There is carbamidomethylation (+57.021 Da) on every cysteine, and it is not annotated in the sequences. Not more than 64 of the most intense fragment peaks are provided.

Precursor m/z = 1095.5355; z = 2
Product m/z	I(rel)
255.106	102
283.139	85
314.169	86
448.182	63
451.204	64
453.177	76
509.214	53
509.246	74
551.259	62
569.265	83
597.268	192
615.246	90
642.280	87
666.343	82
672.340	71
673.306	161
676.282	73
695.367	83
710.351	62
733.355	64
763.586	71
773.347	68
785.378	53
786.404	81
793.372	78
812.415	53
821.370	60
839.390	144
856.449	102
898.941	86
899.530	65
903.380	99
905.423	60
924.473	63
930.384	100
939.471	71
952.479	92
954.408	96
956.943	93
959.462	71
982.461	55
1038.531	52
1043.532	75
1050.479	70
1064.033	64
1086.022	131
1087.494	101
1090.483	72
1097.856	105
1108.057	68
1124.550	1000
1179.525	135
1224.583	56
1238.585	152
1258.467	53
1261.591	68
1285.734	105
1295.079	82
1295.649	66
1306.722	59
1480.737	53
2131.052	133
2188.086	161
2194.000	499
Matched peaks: 1124.55 is y10 | 597.27 is b5 | 1238.59 is y11 | 839.39 is b7 | 952.48 is b8 | 314.17 is internal-AIE | 509.25 is y4 | 710.35 is b6
Proposed peptide: FYSQAIELNPGNAIYYGNR (0.90)
Mods: none
Precursor mass error: +1.0 ppm
Intensity explained: 27%
Backbone bonds with an ion: 6 of 18
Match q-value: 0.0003
Residues the ladder does not order: F1-A5, P10-Y15, Y16-R19

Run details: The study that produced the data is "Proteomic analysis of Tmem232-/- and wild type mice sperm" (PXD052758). Origin (species): Mus musculus. The sample: material: sperm from caudal epididymis; time: 8 weeks old; multiplexed genotypes: Tmem232 knockout and wild type. The digestion used trypsin. Instrument used: timsTOF Pro. Peaks come from MaxQuant's processed lists, in which most multiply charged fragments are given as 1+.